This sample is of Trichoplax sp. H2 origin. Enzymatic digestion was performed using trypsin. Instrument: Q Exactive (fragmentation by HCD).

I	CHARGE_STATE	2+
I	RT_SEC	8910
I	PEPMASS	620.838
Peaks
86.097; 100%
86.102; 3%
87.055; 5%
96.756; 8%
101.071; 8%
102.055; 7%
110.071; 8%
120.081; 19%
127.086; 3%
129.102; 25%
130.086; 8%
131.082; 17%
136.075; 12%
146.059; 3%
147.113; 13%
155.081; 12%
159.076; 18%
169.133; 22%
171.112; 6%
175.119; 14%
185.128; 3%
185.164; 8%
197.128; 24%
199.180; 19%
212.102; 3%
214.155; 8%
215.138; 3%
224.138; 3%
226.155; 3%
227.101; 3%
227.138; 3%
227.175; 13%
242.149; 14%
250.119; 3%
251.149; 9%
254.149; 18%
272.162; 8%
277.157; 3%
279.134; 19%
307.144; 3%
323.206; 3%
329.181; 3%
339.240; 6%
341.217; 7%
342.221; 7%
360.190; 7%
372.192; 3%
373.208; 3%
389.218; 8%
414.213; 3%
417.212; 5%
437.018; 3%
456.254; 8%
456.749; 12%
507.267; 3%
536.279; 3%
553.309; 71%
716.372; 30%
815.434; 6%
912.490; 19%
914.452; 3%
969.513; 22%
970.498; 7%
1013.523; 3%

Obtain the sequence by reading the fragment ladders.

The precursor is at m/z 620.838, its charge is 2+, and its neutral mass is 1239.661 Da.

y-ion ladder, read starting at the C-terminus, from H2O plus a proton (19.018):
y1 175.119: +156.101 = R
y 456.254: +281.135 = an unread stretch
y 553.309: +97.055 = P
y 716.372: +163.063 = Y
y 815.434: +99.062 = V
y 912.490: +97.056 = P
MH+ exceeds the last y ion by 328.18, corresponding to an unread stretch

b ladder, starting at 1.007 for a proton, read from the N-terminus:
b2 159.076: +158.069 = a gap that could be A + S, or G + T
b3 272.162: +113.086 = L/I
b4 329.181: +57.019 = G
b 969.513: +640.332 = an unread stretch
Interval from the last b ion to the full peptide (MH+ less H2O): 253.15 = a gap that could be P + R

Between the cleavages of b 969.513 and y 456.254, by the precursor mass: 184.09 = a gap that could be P + S
Between the cleavages of b 969.513 and y 175.119, by the precursor mass: 97.04 = P

So far the sequence reads (158.069 Da)LGPVYP(184.09 Da)PR, with masses in place of the unread parts. Leu and Ile weigh the same, so both are written L.

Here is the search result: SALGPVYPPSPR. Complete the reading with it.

158.069: SA, 158.069 by calculation
184.09: PS, 184.085 by calculation
Its calculated mass is 1239.661 Da, and the precursor gives 1239.661.

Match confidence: very strong, 99%
Ions assigned: y1 +R (175.119) | y4 +PSP (456.254) | y5 +P (553.309) | y6 +Y (716.372) | y7 +V (815.434) | y8 +P (912.490) | y8²⁺ (456.749) | b2 +SA (159.076) | b3 +L (272.162) | b4 +G (329.181) | b10 (969.513) | y5-NH3 (536.279) | b3-H2O (254.149) | a2 (131.082) | internal GP-CO (127.086) | internal GP (155.081) | internal PV-CO (169.133) | internal LG (171.112) | internal AL (185.128) | internal PV (197.128) | internal ALG (242.149) | internal PVY (360.190) | internal GPVY (417.212) | imm. L/I (86.097) | imm. Y (136.075)